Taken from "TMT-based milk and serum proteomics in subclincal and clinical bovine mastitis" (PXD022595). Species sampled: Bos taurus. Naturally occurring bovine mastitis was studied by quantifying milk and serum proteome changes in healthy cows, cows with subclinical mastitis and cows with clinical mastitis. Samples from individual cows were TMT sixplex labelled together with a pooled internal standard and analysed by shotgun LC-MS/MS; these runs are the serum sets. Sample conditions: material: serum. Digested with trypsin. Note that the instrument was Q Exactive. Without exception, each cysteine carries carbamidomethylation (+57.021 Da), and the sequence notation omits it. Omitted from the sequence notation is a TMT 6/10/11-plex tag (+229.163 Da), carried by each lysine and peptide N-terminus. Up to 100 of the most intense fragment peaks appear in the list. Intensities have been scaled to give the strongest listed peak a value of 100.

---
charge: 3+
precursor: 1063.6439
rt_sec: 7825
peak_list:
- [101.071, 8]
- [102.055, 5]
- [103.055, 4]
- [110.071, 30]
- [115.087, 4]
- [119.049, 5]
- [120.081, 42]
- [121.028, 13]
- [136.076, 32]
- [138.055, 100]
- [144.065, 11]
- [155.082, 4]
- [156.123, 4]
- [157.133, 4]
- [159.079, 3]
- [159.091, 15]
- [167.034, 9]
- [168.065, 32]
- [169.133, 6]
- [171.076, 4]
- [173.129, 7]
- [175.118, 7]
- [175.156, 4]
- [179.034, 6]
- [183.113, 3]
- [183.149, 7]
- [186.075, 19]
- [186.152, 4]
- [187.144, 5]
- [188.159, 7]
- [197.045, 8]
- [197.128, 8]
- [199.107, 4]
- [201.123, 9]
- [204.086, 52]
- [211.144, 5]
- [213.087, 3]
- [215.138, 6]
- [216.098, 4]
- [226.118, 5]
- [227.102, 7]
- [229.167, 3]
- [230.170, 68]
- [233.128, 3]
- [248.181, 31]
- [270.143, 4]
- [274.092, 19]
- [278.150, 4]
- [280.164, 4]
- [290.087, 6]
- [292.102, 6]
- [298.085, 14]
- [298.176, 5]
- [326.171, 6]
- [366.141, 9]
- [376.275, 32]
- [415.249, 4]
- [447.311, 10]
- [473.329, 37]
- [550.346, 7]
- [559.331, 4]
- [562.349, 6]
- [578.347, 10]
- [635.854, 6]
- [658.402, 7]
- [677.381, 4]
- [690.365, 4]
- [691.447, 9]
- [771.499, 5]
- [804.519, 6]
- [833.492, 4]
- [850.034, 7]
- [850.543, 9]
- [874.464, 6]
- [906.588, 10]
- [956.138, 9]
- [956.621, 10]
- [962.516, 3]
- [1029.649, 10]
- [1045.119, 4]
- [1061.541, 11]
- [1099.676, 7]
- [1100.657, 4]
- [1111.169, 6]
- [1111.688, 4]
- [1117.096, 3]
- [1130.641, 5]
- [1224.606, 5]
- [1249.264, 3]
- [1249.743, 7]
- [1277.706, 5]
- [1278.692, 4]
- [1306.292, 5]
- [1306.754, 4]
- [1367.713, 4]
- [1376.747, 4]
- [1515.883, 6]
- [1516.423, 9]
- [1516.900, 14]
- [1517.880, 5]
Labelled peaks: imm. Q 101.071, imm. E 102.055, imm. F 120.081, imm. Y 136.076, intact tag 230.170, y1 376.275, b2 415.249, y2 447.311, b6++ 550.346, y3 578.347, y4 691.447, y5 804.519, b9++ 850.034, b9++ 13C 850.543, b10++ 906.588, b12++ 1029.649, y13++ 1045.119, b6 1099.676, b13++ 1111.169, y7 1130.641, b15++ 1249.264, y8 1277.706
First choice: GQVLKDLKELVFYYLIMAK picked at isotope +1 - fair, 80%; else anything else - speculative, 20%